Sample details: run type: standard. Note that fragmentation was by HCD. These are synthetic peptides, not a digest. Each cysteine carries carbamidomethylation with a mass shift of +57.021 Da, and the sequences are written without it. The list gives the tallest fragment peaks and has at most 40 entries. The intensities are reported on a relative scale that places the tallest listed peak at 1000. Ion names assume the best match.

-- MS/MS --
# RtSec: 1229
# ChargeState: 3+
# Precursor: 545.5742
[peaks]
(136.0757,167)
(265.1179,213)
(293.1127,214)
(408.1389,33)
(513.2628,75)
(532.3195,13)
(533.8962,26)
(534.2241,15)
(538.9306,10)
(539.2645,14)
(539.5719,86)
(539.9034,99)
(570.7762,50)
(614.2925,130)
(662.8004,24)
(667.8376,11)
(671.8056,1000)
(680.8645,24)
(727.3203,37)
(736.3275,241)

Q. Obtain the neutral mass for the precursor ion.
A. 1633.701 Da [(m/z − 1.00728) × 3].

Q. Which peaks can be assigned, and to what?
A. y4 532.3195 | y8^2 513.2628 | y9^2 +D 570.7762 | y10^2 +S 614.2925 | y11^2 +D 671.8056 | y12^2 +E 736.3275 | b2 +YE 293.1127 | b3 +D 408.1389 | y11-H2O^2 662.8004 | y12-H2O^2 727.3203 | a2 265.1179 | p-H2O^3 539.5719 | p-NH3^3 539.9034 | Y immonium 136.0757

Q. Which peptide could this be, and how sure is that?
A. YEDSDGCYLQKTR
Confidence in the match: 0.99
Alternative assignments: none found